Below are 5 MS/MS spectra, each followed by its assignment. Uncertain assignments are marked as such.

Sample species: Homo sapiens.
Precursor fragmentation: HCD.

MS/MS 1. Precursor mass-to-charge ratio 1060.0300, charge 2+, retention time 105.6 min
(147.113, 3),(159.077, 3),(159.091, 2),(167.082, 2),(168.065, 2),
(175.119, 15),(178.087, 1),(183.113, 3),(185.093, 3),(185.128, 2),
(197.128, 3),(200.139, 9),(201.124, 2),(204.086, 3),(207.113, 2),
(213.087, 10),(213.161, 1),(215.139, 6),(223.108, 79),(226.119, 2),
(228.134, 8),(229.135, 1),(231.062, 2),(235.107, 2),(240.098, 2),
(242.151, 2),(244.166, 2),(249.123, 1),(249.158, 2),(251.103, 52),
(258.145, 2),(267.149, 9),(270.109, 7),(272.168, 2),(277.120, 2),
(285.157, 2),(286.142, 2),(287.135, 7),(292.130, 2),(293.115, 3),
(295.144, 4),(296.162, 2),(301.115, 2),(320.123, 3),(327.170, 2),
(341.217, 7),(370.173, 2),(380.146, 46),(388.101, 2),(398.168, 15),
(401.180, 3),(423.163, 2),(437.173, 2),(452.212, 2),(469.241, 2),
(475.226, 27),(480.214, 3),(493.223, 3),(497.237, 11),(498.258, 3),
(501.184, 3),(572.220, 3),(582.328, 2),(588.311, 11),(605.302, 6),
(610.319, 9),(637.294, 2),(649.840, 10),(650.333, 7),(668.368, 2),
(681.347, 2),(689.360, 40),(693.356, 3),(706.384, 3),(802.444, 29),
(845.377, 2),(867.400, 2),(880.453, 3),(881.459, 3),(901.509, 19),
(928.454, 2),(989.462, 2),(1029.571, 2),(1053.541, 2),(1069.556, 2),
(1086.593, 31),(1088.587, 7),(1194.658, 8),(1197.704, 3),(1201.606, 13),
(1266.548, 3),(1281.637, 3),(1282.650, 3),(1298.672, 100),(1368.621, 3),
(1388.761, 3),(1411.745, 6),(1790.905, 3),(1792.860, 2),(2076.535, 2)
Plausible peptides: {"(carb)-ERSYELPDGQVITIGNER": 0.99}
Source protein: Beta-actin-like protein 2 (ACTBL2, Q562R1); Location: 238-255
Assignments: y1 +R (175.119), y4 +GNE (475.226), y5 +I (588.311), y6 +T (689.360), y7 +I (802.444), y8 +V (901.509), y9 +Q (1029.571), y10 +G (1086.593), y12 +PD (1298.672), y12²⁺ (649.840), y13 +L (1411.745), y13²⁺ (706.384), y16 +SYE (1790.905), y2-NH3 (287.135), y3-NH3 (401.180), y10-NH3 (1069.556), y12-NH3 (1281.637), int. PD-CO (185.093), int. IT-H2O (197.128), int. QV-CO (200.139), int. PD (213.087), int. VI (213.161), int. IT (215.139), int. SY-CO (223.108), int. QV (228.134), int. SY (251.103), int. PDG (270.109), int. GQV (285.157), int. YE (293.115), int. DGQ (301.115), int. QVI (341.217), int. SYE (380.146), int. PDGQ (398.168), int. PDGQV (497.237), int. PDGQVI (610.319), y12-NH3 isotope (1282.650)

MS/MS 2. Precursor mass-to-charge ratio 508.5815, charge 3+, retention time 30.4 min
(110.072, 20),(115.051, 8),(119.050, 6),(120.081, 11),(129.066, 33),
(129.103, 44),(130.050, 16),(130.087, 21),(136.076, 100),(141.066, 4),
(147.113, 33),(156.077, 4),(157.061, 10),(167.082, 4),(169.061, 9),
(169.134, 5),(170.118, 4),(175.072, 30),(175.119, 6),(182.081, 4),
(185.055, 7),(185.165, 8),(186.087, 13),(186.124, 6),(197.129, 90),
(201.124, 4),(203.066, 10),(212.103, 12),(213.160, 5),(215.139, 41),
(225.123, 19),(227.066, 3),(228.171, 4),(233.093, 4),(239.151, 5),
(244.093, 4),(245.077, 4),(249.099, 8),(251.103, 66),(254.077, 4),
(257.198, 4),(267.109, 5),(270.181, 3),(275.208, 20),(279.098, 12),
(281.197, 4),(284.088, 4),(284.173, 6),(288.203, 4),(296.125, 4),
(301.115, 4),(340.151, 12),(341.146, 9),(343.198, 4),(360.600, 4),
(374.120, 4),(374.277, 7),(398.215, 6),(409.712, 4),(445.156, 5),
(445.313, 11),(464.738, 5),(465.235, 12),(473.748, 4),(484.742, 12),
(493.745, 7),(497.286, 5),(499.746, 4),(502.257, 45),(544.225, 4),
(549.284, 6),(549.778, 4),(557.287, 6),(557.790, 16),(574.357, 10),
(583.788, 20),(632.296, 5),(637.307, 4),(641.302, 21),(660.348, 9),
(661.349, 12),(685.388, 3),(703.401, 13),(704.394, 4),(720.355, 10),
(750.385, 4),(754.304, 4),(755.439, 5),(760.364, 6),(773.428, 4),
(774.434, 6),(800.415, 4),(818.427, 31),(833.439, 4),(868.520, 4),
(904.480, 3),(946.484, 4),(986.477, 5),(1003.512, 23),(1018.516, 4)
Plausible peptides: {"EIDYGQDEEAVKK": 0.99}
Source protein: Poly [ADP-ribose] polymerase 1 (PARP1, P09874); Location: 642-654
Assignments: y1 +K (147.113), y2 +K (275.208), y3 +V (374.277), y4 +A (445.313), y5 +E (574.357), y6 +E (703.401), y7 +D (818.427), y8 +Q (946.484), y8²⁺ (473.748), y9 +G (1003.512), y9²⁺ (502.257), y10²⁺ +Y (583.788), y11²⁺ +D (641.302), y1-H2O (129.103), y1-NH3 (130.087), y2-H2O (257.198), y6-H2O (685.388), y6-H2O²⁺ (343.198), y7-H2O (800.415), y8-H2O²⁺ (464.738), y8-NH3²⁺ (465.235), y9-NH3 (986.477), y9-NH3²⁺ (493.745), y11-H2O²⁺ (632.296), b2-H2O (225.123), b3-H2O (340.151), a2 (215.139), int. GQ (186.087), int. DE-H2O (227.066), int. VK (228.171), int. QD (244.093), int. DE (245.077), int. DY-CO (251.103), int. DY (279.098), int. GQD (301.115), int. DEE (374.120), int. DEEA (445.156), Imm-Y (136.076)

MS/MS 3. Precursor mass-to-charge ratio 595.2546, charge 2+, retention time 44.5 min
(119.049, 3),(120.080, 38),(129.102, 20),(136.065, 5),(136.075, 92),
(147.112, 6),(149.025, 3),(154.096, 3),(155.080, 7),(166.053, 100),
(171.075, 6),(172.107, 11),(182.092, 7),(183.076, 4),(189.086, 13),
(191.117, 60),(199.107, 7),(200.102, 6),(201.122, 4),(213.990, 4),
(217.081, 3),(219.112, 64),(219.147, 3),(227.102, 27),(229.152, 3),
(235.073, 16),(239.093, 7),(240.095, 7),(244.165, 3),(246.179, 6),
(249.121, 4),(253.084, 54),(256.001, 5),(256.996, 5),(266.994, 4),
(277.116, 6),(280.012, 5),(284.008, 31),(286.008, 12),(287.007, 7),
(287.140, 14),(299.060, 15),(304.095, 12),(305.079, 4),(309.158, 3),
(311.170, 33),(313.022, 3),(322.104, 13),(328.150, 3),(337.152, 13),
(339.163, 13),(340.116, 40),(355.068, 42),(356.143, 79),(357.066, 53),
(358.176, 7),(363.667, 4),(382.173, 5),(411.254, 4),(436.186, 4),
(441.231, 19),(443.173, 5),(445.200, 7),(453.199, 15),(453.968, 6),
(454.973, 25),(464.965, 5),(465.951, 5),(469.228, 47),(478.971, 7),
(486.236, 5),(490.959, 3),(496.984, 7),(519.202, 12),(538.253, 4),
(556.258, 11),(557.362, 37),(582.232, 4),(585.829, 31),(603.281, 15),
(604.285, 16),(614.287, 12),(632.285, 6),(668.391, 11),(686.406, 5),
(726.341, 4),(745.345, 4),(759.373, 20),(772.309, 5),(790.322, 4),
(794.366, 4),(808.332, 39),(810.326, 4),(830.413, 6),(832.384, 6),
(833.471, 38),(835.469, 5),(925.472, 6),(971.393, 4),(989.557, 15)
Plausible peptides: {"AFYPEEISSM(ox)": 0.99}
Assignments: y1 +M(ox) (166.053), y2 +S (253.084), y3 +S (340.116), y4 +I (453.199), y7 +PEE (808.332), y8 +Y (971.393), b2 +AF (219.112), b3 +Y (382.173), y2-CH4SO (189.086), y2-H2O (235.073), y3-H2O (322.104), y7-H2O (790.322), b7-H2O (832.384), a2 (191.117), int. PEE (356.143), int. PEEI (469.228), int. YPEE (519.202), int. PEEIS (556.258), Imm-F (120.080), Imm-Y (136.075)

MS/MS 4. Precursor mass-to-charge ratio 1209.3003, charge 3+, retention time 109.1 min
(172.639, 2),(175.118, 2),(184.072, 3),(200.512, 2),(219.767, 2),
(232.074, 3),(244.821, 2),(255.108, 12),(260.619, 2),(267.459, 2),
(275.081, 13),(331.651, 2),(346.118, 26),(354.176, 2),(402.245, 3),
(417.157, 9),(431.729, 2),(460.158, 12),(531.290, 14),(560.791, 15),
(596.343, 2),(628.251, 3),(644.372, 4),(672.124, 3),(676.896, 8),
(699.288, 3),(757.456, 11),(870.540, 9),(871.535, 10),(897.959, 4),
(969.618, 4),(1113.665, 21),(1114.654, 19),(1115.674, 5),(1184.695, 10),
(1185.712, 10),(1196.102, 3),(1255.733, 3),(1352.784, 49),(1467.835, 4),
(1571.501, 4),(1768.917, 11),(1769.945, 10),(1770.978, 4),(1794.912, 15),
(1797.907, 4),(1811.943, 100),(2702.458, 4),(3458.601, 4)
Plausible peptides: {"KDVLFLKDC(cam)VGPEVEKAC(cam)ANPAAGSVILLENLR": 0.90}
Source protein: Phosphoglycerate kinase 1 (PGK1, P00558); Location: 91-123
Assignments: y1 +R (175.118), y3 +NL (402.245), y4 +E (531.290), y5 +L (644.372), y6 +L (757.456), y7 +I (870.540), y8 +V (969.618), y10 +GS (1113.665), y11 +A (1184.695), y12 +A (1255.733), y13 +P (1352.784), y13²⁺ (676.896), y17 (1768.917), y23-NH3²⁺ (1196.102), int. C(cam)AN (346.118), int. ANPA (354.176), int. AC(cam)AN (417.157)

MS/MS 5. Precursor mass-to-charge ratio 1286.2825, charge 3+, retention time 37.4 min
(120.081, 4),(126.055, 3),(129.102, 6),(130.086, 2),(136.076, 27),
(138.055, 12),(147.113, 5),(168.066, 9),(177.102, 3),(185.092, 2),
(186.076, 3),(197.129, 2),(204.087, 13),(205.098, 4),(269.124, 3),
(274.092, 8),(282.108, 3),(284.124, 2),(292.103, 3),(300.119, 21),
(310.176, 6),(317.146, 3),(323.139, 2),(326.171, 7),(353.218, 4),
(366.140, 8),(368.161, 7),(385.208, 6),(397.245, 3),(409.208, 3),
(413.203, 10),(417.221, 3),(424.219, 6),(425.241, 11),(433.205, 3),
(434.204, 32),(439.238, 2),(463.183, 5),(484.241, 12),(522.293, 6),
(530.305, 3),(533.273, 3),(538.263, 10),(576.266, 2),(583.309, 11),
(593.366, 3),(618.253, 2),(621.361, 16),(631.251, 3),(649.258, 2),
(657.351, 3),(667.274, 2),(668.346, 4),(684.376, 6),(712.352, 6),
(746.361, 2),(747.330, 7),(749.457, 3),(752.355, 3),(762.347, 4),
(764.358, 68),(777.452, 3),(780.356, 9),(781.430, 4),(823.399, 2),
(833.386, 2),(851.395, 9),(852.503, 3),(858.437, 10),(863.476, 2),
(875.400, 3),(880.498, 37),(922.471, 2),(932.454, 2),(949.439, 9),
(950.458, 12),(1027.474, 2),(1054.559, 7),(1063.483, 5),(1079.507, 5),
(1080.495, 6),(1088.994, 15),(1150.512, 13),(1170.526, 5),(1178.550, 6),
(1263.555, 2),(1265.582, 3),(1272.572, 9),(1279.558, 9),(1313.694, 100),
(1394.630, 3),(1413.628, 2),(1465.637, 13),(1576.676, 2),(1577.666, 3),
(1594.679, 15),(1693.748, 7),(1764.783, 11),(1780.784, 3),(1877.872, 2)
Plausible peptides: {"K(ac)NQVSLTC(cam)LVKGFYPSDIAVEWESNGQPENNYK": 0.55, "KNQVSLTC(cam)LVK(ac)GFYPSDIAVEWESNGQPENNYK": 0.25, "(ac)-KNQVSLTC(cam)LVKGFYPSDIAVEWESNGQPENNYK": 0.10}
Localization is not certain.
Assignments for the leading candidate: y1 +K (147.113), y2 +Y (310.176), y3 +N (424.219), y4 +N (538.263), y6 +PE (764.358), y8 +GQ (949.439), y9 +N (1063.483), y10 +S (1150.512), y11 +E (1279.558), y12 +W (1465.637), y13 +E (1594.679), y14 +V (1693.748), y15 +A (1764.783), y16 +I (1877.872), y19²⁺ +PSD (1088.994), y20²⁺ +Y (1170.526), y22²⁺ +GF (1272.572), y1-H2O (129.102), y1-NH3 (130.086), y6-NH3 (747.330), y13-H2O (1576.676), y13-NH3 (1577.666), y22-H2O²⁺ (1263.555), int. PSD-H2O (282.108), int. PSD (300.119), int. GFY (368.161), int. PSDI (413.203), int. YPSD (463.183), int. PSDIA (484.241), int. PSDIAV (583.309), int. PENNY (618.253), Imm-F (120.081), Imm-Y (136.076)